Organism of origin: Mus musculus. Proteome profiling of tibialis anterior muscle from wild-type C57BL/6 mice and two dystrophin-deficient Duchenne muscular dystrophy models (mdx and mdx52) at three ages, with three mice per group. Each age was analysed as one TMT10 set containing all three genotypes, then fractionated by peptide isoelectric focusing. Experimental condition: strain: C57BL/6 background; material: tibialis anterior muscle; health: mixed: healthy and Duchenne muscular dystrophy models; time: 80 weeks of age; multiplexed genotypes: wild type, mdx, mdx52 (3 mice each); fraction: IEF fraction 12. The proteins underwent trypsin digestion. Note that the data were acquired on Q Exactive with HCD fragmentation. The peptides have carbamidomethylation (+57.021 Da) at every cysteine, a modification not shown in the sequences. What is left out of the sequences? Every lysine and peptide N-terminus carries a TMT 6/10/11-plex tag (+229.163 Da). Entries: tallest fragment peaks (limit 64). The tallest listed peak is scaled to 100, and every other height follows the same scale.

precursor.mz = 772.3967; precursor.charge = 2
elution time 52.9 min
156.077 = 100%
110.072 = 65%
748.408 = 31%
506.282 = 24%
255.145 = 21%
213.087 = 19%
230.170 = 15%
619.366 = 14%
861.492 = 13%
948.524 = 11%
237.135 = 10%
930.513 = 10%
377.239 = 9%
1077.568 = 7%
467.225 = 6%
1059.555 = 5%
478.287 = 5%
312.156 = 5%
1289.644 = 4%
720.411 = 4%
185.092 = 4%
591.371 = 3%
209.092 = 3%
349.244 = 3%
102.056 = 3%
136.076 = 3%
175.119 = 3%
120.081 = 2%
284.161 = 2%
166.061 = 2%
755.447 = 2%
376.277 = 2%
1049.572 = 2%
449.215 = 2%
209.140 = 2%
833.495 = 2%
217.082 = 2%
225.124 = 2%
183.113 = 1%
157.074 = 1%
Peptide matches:
  FEIELSEPDVH | 99%
Elemental formula: C67[13C]4H107N14[15N]O23
Error: +1.3 ppm
Backbone bonds with an ion: 9 of 10
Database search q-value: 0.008
Source protein: Titin (Ttn, A2ASS6)
Position in protein: 13559-13569
Species: Mus musculus
Precursor neutral mass: 1542.779 Da
Cleavage: one end was not made by the enzyme
Order not shown by the fragments: P8-D9
Fragment assignments:
- immonium E, 102.056
- immonium H, 110.072
- immonium F, 120.081
- y1, 156.077
- internal-PD-CO, 185.092
- internal-PD, 213.087
- internal-SE, 217.082
- tag ion, 230.170
- y2-H2O, 237.135
- y2, 255.145
- internal-PDV, 312.156
- a1, 349.244
- b1, 377.239
- y4-H2O, 449.215
- y4, 467.225
- a2, 478.287
- b2, 506.282
- a3, 591.371
- b3, 619.366
- a4, 720.411
- b4, 748.408
- a5, 833.495
- b5, 861.492
- b6-H2O, 930.513
- b6, 948.524
- a7, 1049.572
- b7-H2O, 1059.555
- b7, 1077.568
- b9, 1289.644